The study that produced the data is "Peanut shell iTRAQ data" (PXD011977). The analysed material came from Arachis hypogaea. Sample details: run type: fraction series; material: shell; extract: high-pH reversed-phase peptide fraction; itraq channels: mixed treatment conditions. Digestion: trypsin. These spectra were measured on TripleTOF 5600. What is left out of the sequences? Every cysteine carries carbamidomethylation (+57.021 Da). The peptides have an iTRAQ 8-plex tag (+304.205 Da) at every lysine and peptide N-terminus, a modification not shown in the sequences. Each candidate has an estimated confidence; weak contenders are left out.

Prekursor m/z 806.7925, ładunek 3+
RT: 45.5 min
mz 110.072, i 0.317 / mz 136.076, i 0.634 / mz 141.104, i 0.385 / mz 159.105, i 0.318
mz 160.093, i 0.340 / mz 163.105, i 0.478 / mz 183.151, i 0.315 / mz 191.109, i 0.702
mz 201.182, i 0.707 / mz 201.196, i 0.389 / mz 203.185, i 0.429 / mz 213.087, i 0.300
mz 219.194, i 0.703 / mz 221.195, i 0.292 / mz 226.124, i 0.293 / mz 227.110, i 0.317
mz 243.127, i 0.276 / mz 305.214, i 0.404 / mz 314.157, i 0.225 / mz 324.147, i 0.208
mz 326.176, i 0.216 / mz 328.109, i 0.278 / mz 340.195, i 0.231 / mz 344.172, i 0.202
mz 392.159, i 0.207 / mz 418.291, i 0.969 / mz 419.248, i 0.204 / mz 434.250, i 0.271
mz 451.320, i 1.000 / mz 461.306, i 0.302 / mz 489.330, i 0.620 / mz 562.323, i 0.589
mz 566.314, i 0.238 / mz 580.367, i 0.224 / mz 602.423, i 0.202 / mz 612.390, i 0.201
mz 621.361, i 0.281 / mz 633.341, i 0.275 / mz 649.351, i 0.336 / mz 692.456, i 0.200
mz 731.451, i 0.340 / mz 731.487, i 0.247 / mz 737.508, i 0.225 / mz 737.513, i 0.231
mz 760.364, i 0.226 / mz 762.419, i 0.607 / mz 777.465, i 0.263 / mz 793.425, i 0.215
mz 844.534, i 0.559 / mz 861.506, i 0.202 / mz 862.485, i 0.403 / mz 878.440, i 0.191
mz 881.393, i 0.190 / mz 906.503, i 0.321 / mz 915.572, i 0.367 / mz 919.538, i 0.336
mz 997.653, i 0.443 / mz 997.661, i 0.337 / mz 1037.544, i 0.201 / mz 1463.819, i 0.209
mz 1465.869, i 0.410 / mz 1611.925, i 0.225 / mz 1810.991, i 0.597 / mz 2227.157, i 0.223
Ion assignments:
y1 +K: 451.320
y2 +E: 580.367
y5 +PIE: 919.538
b1 +I: 418.291
b2 +A: 489.330
b3 +L: 602.423
b4 +E: 731.451
b5 +L: 844.534
b6 +A: 915.572
Possible identities:
#1 IALELAQNLNDPIEEK: 0.99
Elemental formula: C93[13C]14H180N26[15N]2O34
Monoisotopic mass: 2417.3627 Da
Precursor error: -2.9 ppm
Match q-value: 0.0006
Taxon: Arachis hypogaea
Residues whose order the peaks leave open: Q7-D11, P12-E14